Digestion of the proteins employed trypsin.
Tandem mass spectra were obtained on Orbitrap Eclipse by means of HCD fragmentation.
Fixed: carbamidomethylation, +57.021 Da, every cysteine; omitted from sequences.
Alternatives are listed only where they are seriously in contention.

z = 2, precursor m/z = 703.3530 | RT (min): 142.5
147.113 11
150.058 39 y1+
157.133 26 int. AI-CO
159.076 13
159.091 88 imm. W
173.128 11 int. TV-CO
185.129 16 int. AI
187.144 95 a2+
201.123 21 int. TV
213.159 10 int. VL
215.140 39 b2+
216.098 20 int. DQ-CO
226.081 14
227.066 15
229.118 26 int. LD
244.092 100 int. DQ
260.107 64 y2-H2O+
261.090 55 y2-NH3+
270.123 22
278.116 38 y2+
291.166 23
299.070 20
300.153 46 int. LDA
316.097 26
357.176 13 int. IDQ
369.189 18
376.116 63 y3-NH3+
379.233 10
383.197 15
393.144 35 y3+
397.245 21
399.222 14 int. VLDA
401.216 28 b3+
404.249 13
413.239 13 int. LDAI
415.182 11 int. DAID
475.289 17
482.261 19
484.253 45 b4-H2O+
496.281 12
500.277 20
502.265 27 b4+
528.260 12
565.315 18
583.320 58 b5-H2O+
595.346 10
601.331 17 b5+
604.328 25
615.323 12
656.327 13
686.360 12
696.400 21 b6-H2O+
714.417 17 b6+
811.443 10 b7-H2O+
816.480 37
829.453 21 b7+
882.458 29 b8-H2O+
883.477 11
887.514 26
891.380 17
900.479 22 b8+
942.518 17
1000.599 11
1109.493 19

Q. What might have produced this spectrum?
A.
1. TLWTVLDAIDQM | confident, 99%

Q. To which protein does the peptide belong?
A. Phosphoglycerate mutase (Pgam1, A0A8C2QCM0), residues 66 to 77.

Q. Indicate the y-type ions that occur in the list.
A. y1, y2 and y3.